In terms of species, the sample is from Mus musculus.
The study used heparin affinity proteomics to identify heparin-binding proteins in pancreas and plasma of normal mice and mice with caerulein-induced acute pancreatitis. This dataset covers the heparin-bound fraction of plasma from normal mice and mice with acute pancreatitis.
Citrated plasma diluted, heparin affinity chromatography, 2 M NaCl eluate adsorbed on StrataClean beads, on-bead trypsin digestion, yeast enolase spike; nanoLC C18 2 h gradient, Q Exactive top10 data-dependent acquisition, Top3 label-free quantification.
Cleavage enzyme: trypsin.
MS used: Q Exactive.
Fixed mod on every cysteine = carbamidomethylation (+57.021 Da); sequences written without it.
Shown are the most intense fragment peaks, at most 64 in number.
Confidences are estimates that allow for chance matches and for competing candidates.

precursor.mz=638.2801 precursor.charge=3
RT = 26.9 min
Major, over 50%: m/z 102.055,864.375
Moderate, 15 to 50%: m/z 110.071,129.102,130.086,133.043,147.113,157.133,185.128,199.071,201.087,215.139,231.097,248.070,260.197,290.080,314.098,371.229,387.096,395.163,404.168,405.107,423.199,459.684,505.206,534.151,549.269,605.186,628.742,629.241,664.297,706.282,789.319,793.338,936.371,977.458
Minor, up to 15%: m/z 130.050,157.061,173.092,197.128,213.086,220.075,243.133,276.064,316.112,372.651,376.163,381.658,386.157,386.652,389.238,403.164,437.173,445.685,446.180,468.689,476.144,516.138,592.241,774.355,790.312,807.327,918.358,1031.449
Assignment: CSKESNTELAEDCEIK (confidence 99%)
PTMs: only the fixed ones
Chemical formula: C75H125N21O33S2
Error: -0.3 ppm
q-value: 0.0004
Taxon: Mus musculus
Residues whose order the peaks leave open: C1-S2
Annotation: E immonium = 102.06, y1-H2O = 129.10, y1-NH3 = 130.09, a1 = 133.04, y1 = 147.11, internal LA-CO = 157.13, internal AE-CO = 173.09, internal LA = 185.13, internal AE = 201.09, internal TE-H2O = 213.09, internal EL-CO = 215.14, a2 = 220.08, internal TE = 231.10, internal EL = 243.13, b2 = 248.07, y2 = 260.20, internal DC = 276.06, internal CE = 290.08, internal AED = 316.11, y3-H2O = 371.23, b3 = 376.16, internal EDC-H2O = 387.10, y3 = 389.24, b7-H2O²⁺ = 395.16, internal CEI = 403.16, b7²⁺ = 404.17, internal EDC = 405.11, b8-H2O²⁺ = 459.68, b8²⁺ = 468.69, internal AEDC = 476.14, b4 = 505.21, internal EDCE = 534.15, y4 = 549.27, b5 = 592.24, y5 = 664.30, b6 = 706.28, b7-H2O = 789.32, y6 = 793.34, b7 = 807.33, y7 = 864.38, b8-H2O = 918.36, b8 = 936.37, y8 = 977.46, b9-H2O = 1031.45